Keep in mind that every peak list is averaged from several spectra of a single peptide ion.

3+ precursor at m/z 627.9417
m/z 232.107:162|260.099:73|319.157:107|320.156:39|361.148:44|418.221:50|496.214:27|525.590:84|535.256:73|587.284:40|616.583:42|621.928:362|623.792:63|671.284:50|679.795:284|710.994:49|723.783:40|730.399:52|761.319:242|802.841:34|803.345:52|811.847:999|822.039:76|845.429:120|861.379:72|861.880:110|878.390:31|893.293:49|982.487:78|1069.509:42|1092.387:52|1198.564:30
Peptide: C[+57.0215]VTYC[+57.0215]ESHDQALVGDK, confident, 99%
PTMs: carbamidomethylation on C1 and carbamidomethylation on C5
Chemical formula: C77H120N22O29S2
Stretches of unproven order: Q10-L12, G14-K16
Peak identities: a2 232.107, b2 260.099, y3 319.157, y3 M+1 320.156, b3 361.148, y4 418.221, y10²⁺ 535.256, p-H2O³⁺ 621.928, y12-NH3²⁺ 671.284, y12²⁺ 679.795, b12-H2O²⁺ 723.783, y7 730.399, y13²⁺ 761.319, y14-H2O²⁺ 802.841, y14-NH3²⁺ 803.345, y14²⁺ 811.847, y8 845.429, y15²⁺ 861.379, y15²⁺ M+1 861.880, y9 982.487, y10 1069.509, y11 1198.564

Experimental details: The sample analysed here came from Zea mays. Fragmentation | CID.